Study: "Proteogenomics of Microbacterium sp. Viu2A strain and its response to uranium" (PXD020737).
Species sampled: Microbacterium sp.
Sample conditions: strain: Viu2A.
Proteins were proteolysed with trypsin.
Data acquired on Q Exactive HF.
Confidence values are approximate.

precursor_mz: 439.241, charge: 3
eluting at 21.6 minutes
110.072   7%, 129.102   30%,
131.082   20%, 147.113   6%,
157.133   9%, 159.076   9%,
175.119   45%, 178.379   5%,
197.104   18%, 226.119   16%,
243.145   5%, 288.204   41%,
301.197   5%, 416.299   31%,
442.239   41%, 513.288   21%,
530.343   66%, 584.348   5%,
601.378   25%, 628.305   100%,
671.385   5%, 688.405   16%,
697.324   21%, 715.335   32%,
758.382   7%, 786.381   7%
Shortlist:
#1 GRLDADSANKLR, probability 99%
PTMs: none
Molecular formula: C53H94N20O19
Calculated monoisotopic mass: 1314.7004 Da
Explained intensity: 88%
Neutral mass: 1314.701 Da
Order not shown by the fragments: G1-D4
Peak assignments: {"y1": 175.12, "y2": 288.20, "y3": 416.30, "y4": 530.34, "y5": 601.38, "y5 2+": 301.20, "y6": 688.41, "b4": 442.24, "b5": 513.29, "b6": 628.31, "b7": 715.34, "b8": 786.38, "y5-NH3": 584.35, "y6-NH3": 671.39, "b2-NH3": 197.10, "b7-H2O": 697.32, "a8": 758.38, "int. SA-CO": 131.08, "int. SA": 159.08, "int. NK": 243.15}